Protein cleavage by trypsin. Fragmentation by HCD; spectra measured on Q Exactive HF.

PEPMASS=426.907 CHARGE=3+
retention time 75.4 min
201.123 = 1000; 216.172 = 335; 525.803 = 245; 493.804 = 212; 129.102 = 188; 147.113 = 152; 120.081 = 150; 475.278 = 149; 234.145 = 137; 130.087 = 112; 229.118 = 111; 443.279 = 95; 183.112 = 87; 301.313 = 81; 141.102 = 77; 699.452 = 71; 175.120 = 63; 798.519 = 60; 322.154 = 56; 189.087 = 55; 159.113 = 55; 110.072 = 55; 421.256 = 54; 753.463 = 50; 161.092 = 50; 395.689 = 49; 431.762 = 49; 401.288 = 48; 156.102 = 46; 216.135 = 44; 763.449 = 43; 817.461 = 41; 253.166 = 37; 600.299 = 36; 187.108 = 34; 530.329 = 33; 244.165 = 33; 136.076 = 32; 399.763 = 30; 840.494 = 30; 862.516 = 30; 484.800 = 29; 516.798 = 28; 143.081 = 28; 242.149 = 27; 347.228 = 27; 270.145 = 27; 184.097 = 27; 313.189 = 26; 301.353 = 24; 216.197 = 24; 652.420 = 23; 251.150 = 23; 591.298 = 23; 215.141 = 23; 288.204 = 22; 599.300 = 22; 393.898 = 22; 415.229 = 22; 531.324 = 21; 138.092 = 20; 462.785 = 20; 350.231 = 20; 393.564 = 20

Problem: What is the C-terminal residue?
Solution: Lysine (K).

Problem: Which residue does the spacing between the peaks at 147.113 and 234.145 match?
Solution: Difference 87.032, in line with serine (S) (residue mass 87.032).

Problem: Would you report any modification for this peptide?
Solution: Reportable modification: yes; oxidation on M6.

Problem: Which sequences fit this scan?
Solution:
- DLTSVM(+15.99)RLLSK | very high, 99%

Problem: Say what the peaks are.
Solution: 201.123 is a2 | 525.803 is y9++ | 493.804 is y9-CH4SO++ | 129.102 is y1-H2O | 147.113 is y1 | 475.278 is y8++ | 234.145 is y2 | 130.087 is y1-NH3 | 229.118 is b2 | 443.279 is y8-CH4SO++ | 699.452 is y6-CH4SO | 798.519 is y7-CH4SO | 189.087 is internal TS | 159.113 is internal SV-CO | 161.092 is internal TS-CO | 431.762 is y7++ | 216.135 is y2-H2O | 763.449 is y6 | 187.108 is internal SV | 399.763 is y7-CH4SO++ | 862.516 is y7 | 516.798 is y9-H2O++ | 347.228 is y3 | 215.141 is internal LT | 599.300 is b6-CH4SO